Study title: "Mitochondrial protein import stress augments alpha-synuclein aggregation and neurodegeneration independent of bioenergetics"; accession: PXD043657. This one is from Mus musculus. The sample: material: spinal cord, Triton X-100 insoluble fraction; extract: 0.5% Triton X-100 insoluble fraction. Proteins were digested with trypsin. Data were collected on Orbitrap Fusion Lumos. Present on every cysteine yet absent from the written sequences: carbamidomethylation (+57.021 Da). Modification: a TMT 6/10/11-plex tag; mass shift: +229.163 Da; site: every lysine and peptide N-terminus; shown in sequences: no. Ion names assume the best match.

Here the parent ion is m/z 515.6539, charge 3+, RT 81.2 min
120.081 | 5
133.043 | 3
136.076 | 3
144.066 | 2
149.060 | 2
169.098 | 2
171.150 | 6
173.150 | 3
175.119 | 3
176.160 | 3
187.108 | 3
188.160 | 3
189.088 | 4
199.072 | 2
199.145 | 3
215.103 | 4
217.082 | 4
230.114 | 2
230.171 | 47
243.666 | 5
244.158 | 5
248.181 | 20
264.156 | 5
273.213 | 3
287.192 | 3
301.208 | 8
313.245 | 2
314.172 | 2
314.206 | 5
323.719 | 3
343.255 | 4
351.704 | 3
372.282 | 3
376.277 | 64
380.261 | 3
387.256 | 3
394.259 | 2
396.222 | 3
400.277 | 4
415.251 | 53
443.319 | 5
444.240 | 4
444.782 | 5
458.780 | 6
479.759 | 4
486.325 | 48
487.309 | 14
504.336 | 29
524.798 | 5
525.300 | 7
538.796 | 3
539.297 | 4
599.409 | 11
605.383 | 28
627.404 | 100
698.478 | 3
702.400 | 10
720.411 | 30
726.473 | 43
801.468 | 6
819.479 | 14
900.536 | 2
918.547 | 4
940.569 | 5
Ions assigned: VV-CO internal 171.15 | VD-CO internal 187.11 | DT-CO internal 189.09 | DT-H2O internal 199.07 | VV internal 199.15 | VD internal 215.10 | DT internal 217.08 | TQ internal 230.11 | tag ion 230.17 | y2-NH3++ 244.16 | a1 273.21 | b1 301.21 | VVD internal 314.17 | y4-H2O++ 351.70 | y1 376.28 | a2 387.26 | b2 415.25 | a3 486.33 | y2-NH3 487.31 | y2 504.34 | a4 599.41 | y3 605.38 | b4 627.40 | a5 698.48 | y4-H2O 702.40 | y4 720.41 | b5 726.47 | y5-H2O 801.47 | y5 819.48 | y6-H2O 900.54 | y6 918.55 | b7 940.57
Likeliest peptide: ANVIVVDTQK (prob. 99%)
PTMs: only the fixed ones; Elemental formula: C63[13C]8H123N15[15N]2O20; Mass error: +3.8 ppm; Cleavages seen: 8 of 9; Species: Mus musculus; Neutral mass: 1543.940 Da